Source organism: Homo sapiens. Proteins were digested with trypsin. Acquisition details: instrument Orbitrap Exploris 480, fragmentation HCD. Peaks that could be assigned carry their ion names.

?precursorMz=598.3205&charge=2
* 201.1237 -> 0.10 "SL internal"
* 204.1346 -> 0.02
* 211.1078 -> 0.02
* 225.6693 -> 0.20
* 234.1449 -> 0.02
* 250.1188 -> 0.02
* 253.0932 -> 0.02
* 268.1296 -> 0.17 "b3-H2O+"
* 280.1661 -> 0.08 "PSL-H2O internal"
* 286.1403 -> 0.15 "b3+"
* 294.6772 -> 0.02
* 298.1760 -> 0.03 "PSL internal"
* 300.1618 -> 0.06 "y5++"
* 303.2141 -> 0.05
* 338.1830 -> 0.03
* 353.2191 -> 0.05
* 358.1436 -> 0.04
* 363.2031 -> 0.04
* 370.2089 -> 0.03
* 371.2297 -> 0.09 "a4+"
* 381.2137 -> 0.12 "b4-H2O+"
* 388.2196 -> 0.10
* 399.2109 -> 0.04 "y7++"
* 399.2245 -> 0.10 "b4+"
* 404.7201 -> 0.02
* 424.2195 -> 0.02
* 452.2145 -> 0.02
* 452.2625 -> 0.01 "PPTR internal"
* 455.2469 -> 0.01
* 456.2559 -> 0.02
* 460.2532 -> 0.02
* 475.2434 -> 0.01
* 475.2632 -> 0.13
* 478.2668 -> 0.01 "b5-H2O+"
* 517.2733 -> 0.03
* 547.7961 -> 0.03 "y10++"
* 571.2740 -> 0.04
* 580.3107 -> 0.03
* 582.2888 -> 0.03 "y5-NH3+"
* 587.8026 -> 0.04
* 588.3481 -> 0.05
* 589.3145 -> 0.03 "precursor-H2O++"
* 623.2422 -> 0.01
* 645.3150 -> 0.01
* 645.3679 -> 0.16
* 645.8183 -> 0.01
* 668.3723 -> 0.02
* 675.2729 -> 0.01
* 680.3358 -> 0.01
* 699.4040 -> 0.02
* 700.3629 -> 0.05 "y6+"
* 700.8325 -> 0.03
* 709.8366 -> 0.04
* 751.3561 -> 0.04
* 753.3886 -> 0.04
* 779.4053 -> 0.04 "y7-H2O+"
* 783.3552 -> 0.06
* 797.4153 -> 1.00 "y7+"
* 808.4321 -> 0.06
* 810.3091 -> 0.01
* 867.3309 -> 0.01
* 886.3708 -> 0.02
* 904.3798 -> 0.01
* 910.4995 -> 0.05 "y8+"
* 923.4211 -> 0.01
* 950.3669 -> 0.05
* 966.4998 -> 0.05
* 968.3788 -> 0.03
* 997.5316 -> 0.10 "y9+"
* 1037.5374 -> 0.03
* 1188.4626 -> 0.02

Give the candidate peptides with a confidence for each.
1. TPSLPTPPTRE [99%]